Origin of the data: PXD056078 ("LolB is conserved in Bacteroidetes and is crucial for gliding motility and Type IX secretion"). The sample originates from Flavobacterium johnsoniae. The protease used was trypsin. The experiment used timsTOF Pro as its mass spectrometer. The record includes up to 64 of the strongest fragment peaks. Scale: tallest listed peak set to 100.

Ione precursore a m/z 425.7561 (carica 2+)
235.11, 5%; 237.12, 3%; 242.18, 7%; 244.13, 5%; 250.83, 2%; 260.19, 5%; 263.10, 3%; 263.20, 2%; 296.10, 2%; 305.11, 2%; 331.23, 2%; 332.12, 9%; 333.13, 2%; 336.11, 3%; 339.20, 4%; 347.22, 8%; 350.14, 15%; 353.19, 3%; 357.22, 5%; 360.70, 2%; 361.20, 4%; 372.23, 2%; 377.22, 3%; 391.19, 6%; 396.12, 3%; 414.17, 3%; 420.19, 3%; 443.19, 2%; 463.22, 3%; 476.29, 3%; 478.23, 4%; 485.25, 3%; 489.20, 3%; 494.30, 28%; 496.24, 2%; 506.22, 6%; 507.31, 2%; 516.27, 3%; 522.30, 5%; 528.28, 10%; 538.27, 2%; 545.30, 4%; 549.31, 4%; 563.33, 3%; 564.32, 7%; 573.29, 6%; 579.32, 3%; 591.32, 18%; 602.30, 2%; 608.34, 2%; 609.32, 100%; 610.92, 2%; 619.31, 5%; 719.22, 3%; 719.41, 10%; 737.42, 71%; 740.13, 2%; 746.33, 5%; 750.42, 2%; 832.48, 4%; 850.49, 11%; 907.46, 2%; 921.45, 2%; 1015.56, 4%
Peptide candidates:
1. LKDFSLK (confidence 0.45)
2. IKDFSLK (confidence 0.45)
The I/L forms fit the peaks equally well.
Precursor neutral mass: 849.498 Da
Peak labels (best match): y(2) 260.19, y(4) 494.30, y(5) 609.32, y(6) 737.42, b(3) 357.22, b(5) 591.32, y(4)-H2O 476.29, y(6)-H2O 719.41, y(6)-NH3++ 360.70, b(3)-H2O 339.20, b(4)-NH3++ 244.13, b(5)-H2O 573.29, int. FS 235.11, int. DF 263.10, int. DFS-H2O 332.12, int. DFS 350.14, int. DFSL 463.22